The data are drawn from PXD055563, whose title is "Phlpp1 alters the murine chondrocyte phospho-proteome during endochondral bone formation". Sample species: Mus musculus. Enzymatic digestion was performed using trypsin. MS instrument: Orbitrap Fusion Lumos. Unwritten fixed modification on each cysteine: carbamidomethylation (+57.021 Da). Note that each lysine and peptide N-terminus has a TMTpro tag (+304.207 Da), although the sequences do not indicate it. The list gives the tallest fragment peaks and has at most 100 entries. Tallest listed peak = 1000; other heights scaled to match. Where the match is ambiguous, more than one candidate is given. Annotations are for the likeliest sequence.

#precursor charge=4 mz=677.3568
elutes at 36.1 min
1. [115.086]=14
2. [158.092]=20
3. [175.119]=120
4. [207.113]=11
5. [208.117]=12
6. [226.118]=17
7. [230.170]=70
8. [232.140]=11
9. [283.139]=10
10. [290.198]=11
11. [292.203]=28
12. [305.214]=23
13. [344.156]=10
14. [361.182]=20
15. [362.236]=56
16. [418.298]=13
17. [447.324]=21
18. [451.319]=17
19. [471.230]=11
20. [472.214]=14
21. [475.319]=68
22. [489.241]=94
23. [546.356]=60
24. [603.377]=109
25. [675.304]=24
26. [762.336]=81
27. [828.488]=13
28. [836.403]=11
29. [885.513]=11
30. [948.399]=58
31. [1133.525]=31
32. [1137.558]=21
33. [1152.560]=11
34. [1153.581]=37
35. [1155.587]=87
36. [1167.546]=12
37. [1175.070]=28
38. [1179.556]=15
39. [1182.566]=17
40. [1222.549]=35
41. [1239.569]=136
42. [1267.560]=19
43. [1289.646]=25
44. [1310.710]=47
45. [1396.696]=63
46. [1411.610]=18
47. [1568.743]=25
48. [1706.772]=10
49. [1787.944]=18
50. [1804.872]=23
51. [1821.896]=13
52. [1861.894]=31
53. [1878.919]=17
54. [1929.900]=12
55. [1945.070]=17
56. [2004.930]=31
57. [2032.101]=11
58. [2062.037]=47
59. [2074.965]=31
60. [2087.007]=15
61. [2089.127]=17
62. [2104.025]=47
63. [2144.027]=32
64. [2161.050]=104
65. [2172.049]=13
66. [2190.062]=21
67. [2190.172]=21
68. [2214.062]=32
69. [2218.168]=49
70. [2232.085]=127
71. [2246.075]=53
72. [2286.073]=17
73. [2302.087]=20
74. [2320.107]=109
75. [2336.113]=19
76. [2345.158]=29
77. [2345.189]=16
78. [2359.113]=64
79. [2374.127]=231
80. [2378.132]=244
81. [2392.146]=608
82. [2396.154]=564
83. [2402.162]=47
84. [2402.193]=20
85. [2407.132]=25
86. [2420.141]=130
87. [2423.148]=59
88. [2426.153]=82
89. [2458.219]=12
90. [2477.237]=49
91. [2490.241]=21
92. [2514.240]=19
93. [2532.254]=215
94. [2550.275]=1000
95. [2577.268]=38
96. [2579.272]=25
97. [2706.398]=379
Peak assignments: -
ID: no confident match
Observed mass: 2705.398 Da